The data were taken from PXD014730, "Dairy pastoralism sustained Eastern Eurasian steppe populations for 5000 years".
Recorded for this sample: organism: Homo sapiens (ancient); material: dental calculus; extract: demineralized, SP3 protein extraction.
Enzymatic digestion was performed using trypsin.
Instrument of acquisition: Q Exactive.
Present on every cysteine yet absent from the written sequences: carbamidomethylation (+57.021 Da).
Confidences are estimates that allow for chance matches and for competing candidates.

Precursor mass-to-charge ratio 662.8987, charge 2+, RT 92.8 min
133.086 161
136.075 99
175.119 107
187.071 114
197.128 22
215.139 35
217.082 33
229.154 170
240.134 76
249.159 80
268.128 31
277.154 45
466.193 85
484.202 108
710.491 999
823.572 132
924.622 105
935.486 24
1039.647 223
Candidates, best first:
1. EGVDTLPVLLLR	confident
Mods: none
Chemical formula: C60H105N15O18
Theoretical neutral mass: 1323.7762 Da
Explained intensity: 72%
Cleavages seen: 6 of 11
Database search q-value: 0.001
Measured neutral mass: 1323.783 Da
Order taken from the database: E1-G2, P7-L11
Identified fragments:
  175.119 y1+
  187.071 b2+
  197.128 internal-PV
  215.139 internal-TL
  217.082 internal-DT
  268.128 b3-H2O+
  484.202 b5-H2O+
  710.491 y6+
  823.572 y7+
  924.622 y8+
  1039.647 y9+